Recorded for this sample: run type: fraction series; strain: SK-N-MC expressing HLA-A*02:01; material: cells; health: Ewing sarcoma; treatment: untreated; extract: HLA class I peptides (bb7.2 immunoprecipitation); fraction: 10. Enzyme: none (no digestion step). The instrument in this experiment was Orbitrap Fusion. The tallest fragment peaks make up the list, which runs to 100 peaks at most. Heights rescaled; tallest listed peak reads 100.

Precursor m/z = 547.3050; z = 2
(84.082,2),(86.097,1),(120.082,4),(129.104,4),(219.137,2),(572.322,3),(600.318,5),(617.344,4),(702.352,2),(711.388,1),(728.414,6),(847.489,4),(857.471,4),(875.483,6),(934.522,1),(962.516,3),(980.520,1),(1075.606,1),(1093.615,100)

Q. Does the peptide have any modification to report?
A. No reportable modification.

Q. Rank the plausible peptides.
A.
- RLNSEKFSL	99%

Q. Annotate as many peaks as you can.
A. y2 +SL (219.137) | b5 (600.318) | b6 +K (728.414) | b7 +F (875.483) | b8 +S (962.516) | b6-17 (711.388) | b7-18 (857.471) | a5 (572.322) | a7 (847.489) | a8 (934.522) | precursor (1093.615) | imm(K-17) (84.082) | imm(L/I) (86.097) | imm(F) (120.082)

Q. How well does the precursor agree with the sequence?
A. Since the calculated m/z is 547.3037, the error works out to +2.5 ppm.

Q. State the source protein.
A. Nonsense-mediated mRNA decay factor SMG8 (SMG8, Q8ND04), residues 59 to 67.

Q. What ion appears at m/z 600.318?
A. Identity of m/z 600.318: b5 - the first 5 residues (RLNSE), charge 1+.